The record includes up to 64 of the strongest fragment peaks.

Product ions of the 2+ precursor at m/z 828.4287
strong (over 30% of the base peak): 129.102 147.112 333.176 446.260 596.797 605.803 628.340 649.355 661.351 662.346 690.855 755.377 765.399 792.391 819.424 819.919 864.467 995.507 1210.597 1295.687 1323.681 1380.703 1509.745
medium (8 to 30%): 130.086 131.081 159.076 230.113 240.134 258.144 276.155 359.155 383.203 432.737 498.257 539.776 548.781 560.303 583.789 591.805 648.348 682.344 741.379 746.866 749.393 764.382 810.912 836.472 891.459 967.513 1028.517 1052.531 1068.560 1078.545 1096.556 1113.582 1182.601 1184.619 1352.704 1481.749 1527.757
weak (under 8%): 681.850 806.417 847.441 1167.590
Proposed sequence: SAAELRHVMTNLGEK
Confidence: 99%
Mods: none
Calculated monoisotopic mass: 1654.8461 Da
Precursor error: -2.0 ppm
Bonds covered: 13 of 14
Species: Trichoplusia ni
Ion assignments:
y1 +K: 147.112
y2 +E: 276.155
y3 +G: 333.176
y4 +L: 446.260
y5 +N: 560.303
y6 +T: 661.351
y7 +M: 792.391
y8 +V: 891.459
y9 +H: 1028.517
y10 +R: 1184.619
y11(2+) +L: 649.355
y13(2+) +AE: 749.393
b2 +SA: 159.076
b3 +A: 230.113
b4 +E: 359.155
b6 +LR: 628.340
b7 +H: 765.399
b7(2+): 383.203
b8 +V: 864.467
b8(2+): 432.737
b9 +M: 995.507
b9(2+): 498.257
b10 +T: 1096.556
b10(2+): 548.781
b11 +N: 1210.597
b11(2+): 605.803
b12 +L: 1323.681
b12(2+): 662.346
b13 +G: 1380.703
b13(2+): 690.855
b14 +E: 1509.745
b14(2+): 755.377
y1-H2O: 129.102
y1-NH3: 130.086
y2-H2O: 258.144
y10-NH3: 1167.590
b8-NH3: 847.441
b10-H2O: 1078.545
b10-H2O(2+): 539.776
b11-H2O(2+): 596.797
b13-H2O(2+): 681.850
b13-NH3(2+): 682.344
b14-NH3(2+): 746.866
a2: 131.081
a8: 836.472
a9: 967.513
a10: 1068.560
a11: 1182.601
a12: 1295.687
a13: 1352.704
a14: 1481.749
p-H2O(2+): 819.424
p-NH3(2+): 819.919

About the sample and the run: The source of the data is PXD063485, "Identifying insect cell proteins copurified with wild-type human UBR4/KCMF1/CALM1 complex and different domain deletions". The sample derives from Trichoplusia ni. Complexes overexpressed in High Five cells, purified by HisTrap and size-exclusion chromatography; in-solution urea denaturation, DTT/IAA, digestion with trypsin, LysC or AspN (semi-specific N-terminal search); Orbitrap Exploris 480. Proteolysis was carried out with trypsin. Fragmentation: HCD; instrument: Orbitrap Exploris 480.